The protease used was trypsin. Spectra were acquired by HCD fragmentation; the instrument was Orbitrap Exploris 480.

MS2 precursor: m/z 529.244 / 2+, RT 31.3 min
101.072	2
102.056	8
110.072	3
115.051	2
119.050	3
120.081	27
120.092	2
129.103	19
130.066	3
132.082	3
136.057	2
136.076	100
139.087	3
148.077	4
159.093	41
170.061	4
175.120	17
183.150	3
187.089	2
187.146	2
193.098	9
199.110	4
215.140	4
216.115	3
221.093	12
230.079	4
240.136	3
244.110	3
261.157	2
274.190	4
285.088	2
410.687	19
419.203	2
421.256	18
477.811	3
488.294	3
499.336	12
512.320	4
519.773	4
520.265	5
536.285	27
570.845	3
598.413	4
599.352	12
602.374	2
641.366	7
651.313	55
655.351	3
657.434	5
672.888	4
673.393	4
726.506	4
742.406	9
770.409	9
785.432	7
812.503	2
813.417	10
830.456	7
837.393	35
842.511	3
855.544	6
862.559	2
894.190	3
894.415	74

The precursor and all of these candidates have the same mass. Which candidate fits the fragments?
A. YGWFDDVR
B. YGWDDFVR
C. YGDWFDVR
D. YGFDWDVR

Result: B, YGWDDFVR.

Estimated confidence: 99%
Ions assigned:
| m/z | ion |
|---|---|
| 175.12 | y(1) |
| 274.19 | y(2) |
| 421.26 | y(3) |
| 536.29 | y(4) |
| 651.31 | y(5) |
| 837.39 | y(6) |
| 419.20 | y(6)++ |
| 894.42 | y(7) |
| 221.09 | b(2) |
| 410.69 | y(6)-NH3++ |
| 193.10 | a(2) |
| 216.12 | int(GW-CO) |
| 244.11 | int(GW) |
| 120.08 | imm. F |
| 136.08 | imm. Y |
| 159.09 | imm. W |
Further peaks fit a co-eluting peptide: LRLEEEFGGEVEKVPVKR (4+), giving y(4) 499.34, b(4) 512.32, b(5) 641.37, y(6) 726.51, b(6) 770.41, y(7) 855.54